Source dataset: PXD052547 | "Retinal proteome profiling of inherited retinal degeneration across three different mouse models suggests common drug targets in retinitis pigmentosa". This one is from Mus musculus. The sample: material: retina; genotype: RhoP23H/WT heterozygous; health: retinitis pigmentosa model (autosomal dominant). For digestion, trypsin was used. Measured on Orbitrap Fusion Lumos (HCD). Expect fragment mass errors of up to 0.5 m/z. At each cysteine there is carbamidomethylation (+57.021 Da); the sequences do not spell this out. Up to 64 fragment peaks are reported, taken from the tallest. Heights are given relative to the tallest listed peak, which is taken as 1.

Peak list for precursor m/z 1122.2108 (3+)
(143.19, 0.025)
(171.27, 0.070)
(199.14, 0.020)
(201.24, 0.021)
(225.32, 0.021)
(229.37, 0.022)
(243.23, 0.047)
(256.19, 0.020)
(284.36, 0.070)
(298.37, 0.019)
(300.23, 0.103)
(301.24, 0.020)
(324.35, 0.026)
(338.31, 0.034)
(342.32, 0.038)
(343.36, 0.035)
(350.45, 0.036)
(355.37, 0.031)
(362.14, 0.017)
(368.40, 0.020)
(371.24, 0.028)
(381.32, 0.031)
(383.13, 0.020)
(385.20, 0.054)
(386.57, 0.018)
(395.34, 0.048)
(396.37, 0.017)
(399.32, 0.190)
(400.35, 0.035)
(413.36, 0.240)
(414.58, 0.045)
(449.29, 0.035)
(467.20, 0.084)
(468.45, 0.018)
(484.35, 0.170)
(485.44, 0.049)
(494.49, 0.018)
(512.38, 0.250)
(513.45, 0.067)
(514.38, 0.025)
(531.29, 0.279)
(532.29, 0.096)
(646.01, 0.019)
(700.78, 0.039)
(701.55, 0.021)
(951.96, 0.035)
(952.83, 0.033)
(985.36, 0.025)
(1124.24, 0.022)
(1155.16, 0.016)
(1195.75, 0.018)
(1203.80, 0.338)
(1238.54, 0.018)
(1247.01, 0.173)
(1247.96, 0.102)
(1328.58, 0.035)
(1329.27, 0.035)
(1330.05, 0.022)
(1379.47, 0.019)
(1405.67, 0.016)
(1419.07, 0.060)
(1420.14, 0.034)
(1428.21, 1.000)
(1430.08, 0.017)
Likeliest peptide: LGIEVPTYSPNSSQVYNDICERPVDSTPAR
Chance of being right: 0.90
Runners-up: none in contention
Chemical formula: C144H226N40O51S; Monoisotopic mass: 3363.6041 Da; Mass error: +1.9 ppm; Intensity explained: 31%; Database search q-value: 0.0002; Source protein: Isoform 2 of C-terminal-binding protein 2 (Ctbp2, P56546-2); Protein positions: 190-219; Protein's organism: Mus musculus; Precursor neutral mass: 3363.611 Da; Residues whose order the peaks leave open: L1-G2, P6-Y8, S9-D25, S26-R30
Peak labels: 143.19 a(2) | 171.27 b(2) | 284.36 b(3) | 395.34 b(4)-H2O | 396.37 b(4)-H2O 13C | 413.36 b(4) | 484.35 a(5) | 512.38 b(5) | 531.29 y(5) | 532.29 y(5) 13C | 1247.01 y(22)²⁺